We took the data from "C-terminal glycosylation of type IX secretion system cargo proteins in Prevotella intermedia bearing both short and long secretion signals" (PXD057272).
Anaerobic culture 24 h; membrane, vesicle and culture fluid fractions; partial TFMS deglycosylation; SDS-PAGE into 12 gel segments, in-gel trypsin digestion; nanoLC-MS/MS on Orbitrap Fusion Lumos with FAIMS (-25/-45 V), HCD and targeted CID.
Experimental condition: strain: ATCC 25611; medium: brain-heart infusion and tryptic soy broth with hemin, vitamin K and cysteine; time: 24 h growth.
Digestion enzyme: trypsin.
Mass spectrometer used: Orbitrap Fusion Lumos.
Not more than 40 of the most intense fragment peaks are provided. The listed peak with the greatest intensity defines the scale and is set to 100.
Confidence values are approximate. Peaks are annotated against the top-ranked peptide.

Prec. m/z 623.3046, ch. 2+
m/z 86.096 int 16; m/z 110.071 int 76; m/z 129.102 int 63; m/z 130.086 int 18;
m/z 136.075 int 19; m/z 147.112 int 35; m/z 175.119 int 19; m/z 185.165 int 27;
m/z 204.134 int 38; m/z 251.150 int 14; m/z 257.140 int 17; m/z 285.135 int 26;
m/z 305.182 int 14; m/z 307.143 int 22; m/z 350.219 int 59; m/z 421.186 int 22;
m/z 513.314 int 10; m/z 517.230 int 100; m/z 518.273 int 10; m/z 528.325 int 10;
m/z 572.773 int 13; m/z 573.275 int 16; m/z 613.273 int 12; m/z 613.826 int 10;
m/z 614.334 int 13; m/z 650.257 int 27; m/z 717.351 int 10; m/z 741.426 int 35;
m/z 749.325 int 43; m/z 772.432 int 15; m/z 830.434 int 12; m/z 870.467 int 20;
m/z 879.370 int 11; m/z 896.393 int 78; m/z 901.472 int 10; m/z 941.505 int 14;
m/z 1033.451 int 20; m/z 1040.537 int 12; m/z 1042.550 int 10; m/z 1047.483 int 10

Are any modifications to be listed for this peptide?
Yes, the peptide bears carbamidomethylation on C9.

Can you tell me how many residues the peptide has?
The peptide has 10 residues.

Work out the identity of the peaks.
- 147.112: y1 +K
- 307.143: y2 +C[+57.0215]
- 421.186: y3 +N
- 650.257: y5 +ND
- 749.325: y6 +V
- 896.393: y7 +F
- 1033.451: y8 +H
- 517.230: y8^2
- 350.219: b3 +VLH
- 129.102: y1-18
- 130.086: y1-17
- 879.370: y7-17
- 185.165: a2
- 251.150: internal-LH
- 257.140: internal-HF-28
- 285.135: internal-HF
- 86.096: L/I immonium
- 110.071: H immonium

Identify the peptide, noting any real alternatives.
  VLHFVNDNC[+57.0215]K, probability 99%
Further peaks fit a co-eluting peptide: SRGVIIDEATGK, charge 2, m/z 623.34; its peaks: y2 204.134, y3 305.182, b5 513.314, b7 741.426, b8 870.467, b9 941.505, b10 1042.550